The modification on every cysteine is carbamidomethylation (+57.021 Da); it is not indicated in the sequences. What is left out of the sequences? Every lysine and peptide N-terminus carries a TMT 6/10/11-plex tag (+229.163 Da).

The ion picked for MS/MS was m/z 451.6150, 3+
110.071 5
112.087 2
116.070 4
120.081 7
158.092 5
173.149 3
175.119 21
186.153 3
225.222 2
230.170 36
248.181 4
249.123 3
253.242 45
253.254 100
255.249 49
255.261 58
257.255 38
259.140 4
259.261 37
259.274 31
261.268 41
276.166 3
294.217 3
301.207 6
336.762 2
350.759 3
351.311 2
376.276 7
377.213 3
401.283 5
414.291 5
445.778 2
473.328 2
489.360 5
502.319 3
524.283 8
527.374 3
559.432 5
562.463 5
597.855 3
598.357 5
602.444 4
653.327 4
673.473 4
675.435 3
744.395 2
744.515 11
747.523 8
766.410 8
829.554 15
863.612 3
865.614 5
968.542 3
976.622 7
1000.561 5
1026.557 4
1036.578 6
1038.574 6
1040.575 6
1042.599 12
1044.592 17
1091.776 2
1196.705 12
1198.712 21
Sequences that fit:
1) KLEFTTR: 90%
Modified residues: only the fixed ones; Calculated monoisotopic mass: 1351.8229 Da; Intensity explained: 18%; Bonds covered: 6 of 6; Observed mass: 1351.823 Da; Residues the ladder does not order: none
Assigned peaks:
m/z 230.170: intact tag
m/z 175.119: y1
m/z 829.554: b3
m/z 766.410: y6
m/z 524.283: y4
m/z 976.622: b4
m/z 120.081: imm(F)
m/z 158.092: y1-NH3
m/z 559.432: a1
m/z 653.327: y5
m/z 259.140: y2-NH3
m/z 350.759: b2++
m/z 294.217: b1++
m/z 276.166: y2
m/z 377.213: y3
m/z 112.087: imm(R-NH3)

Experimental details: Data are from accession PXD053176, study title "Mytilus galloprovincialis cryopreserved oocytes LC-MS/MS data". Taxonomy: Mytilus galloprovincialis. Protease: trypsin. Analysis was carried out on LTQ Orbitrap Elite.